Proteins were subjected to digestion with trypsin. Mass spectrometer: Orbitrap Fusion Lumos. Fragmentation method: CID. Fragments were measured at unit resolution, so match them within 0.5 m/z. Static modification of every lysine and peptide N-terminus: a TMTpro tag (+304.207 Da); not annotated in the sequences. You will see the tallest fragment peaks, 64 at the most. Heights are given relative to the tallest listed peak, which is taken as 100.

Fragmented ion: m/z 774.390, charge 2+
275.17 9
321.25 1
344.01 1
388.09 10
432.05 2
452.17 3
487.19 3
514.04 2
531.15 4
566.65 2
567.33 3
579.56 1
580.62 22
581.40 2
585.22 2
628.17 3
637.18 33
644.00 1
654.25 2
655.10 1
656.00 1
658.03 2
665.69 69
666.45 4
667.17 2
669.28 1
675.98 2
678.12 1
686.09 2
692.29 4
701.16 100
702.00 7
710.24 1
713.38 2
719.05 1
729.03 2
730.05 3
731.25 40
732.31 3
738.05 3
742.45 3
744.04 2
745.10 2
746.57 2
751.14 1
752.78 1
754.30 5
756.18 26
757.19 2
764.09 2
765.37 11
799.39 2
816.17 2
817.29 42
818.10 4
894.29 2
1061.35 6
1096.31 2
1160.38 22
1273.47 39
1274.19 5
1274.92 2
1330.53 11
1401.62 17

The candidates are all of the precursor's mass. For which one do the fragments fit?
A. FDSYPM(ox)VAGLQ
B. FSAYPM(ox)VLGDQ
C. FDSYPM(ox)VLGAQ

Answer C: FDSYPM(ox)VLGAQ. b and y ion matches: 12 for A, 6 for B and 15 for C.

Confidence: 95%
Peak identities:
- 275.17: y3
- 388.09: y4
- 452.17: b1
- 487.19: y5
- 567.33: b2
- 731.25: y7
- 732.31: y7+i
- 765.37: prec-H2O²⁺
- 817.29: b4
- 818.10: b4+i
- 894.29: y8
- 1061.35: b6
- 1096.31: y10
- 1160.38: b7
- 1273.47: b8
- 1330.53: b9
- 1401.62: b10